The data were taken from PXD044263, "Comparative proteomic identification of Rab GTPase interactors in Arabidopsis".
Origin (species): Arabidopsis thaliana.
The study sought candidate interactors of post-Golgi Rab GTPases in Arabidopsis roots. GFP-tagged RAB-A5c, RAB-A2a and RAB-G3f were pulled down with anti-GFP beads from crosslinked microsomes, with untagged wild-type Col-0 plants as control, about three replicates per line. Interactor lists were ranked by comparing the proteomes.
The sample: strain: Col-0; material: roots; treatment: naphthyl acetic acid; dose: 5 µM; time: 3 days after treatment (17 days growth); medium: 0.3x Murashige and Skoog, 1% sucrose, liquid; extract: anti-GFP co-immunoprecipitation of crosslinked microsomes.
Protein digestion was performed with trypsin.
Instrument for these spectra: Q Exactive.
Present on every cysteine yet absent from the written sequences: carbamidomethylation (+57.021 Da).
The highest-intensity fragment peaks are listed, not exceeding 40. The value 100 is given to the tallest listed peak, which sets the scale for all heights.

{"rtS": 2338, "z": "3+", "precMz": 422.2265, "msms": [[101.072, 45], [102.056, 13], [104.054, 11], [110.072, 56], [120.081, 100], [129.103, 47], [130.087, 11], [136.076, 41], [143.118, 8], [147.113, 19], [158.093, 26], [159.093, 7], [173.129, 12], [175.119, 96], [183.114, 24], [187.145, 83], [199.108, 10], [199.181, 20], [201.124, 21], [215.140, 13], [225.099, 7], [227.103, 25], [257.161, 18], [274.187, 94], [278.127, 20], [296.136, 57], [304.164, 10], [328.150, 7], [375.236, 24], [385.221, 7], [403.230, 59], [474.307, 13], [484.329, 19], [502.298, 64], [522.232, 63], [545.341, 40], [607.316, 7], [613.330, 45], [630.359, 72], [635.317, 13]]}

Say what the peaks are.
175.119	y1 +R
274.187	y2 +V
403.230	y3 +E
502.298	y4 +V
630.359	y5 +Q
296.136	b3 +ASH
522.232	b5 +PE
635.317	b6 +L
158.093	y1-NH3
257.161	y2-NH3
385.221	y3-H2O
613.330	y5-NH3
278.127	b3-H2O
199.108	int(PE-CO)
225.099	int(SH)
227.103	int(PE)
101.072	imm. Q
102.056	imm. E
110.072	imm. H

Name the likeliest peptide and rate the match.
ASHPELQVEVR [0.99]

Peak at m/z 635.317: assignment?
m/z 635.317 = b6; the first 6 residues (ASHPEL), charge 1+.